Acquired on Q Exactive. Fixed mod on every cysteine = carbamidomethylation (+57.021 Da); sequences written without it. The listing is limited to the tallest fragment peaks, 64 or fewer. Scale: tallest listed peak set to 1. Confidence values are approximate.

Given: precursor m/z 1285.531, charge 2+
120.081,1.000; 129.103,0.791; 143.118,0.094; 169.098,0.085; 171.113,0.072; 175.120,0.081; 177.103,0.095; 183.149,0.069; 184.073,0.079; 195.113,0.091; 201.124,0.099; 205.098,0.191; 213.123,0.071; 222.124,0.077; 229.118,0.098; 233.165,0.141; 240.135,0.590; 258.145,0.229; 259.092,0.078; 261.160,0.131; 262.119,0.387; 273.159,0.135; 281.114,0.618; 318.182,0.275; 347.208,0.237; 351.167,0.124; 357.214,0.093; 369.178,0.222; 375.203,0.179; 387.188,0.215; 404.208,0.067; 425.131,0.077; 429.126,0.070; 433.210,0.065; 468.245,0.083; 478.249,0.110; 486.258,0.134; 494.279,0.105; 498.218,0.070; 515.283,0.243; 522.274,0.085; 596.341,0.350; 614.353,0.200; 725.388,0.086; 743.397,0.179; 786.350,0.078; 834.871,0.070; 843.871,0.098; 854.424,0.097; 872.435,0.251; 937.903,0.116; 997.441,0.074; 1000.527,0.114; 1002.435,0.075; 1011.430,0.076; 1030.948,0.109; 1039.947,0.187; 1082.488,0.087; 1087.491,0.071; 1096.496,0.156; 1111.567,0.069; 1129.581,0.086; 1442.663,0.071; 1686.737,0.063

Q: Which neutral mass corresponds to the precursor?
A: 2569.047 Da, the result of (m/z minus 1.00728) times 2.

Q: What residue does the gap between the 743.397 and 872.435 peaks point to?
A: Here the gap is 129.038, a match for glutamate (E) with its residue mass of 129.043.

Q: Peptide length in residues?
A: Residues: 21.

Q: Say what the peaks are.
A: 120.081 is immonium F, 281.114 is y2, 240.135 is b2-H2O, 262.119 is internal-GFG, 596.341 is b5-H2O, 318.182 is internal-FGL, 872.435 is b7, 515.283 is b4, 258.145 is b2, 369.178 is b3-H2O, 387.188 is b3, 614.353 is b5, 205.098 is internal-GF, 1039.947 is b18-H3PO4^2+, 375.203 is internal-GFGL, 743.397 is b6, 1096.496 is b19-H3PO4^2+, 233.165 is internal-LF-CO, 486.258 is internal-EEKV, 261.160 is internal-LF, 937.903 is b16-H3PO4^2+, 1000.527 is b8, 201.124 is internal-VE-CO, 843.871 is b14-H3PO4^2+, 229.118 is internal-VE, 854.424 is b7-H2O, 177.103 is internal-GF-CO, 143.118 is internal-GL-CO, 357.214 is internal-EKV, 1129.581 is b9, 725.388 is b6-H2O, 786.350 is y7, 259.092 is internal-EE, 1011.430 is b17-H3PO4^2+, 171.113 is internal-GL, 1442.663 is b12-H3PO4, 1111.567 is b9-H2O, 433.210 is y4-H2O, 1686.737 is b14-H3PO4

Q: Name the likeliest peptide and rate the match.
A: KEEKVEEKEES[Phospho]DEDMGFGLFD [0.99]

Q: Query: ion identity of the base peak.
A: You are looking at immonium F at m/z 120.081, which corresponds to the immonium ion of phenylalanine.

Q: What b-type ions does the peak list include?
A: b2, b3, b4, b5, b6, b7, b8 and b9.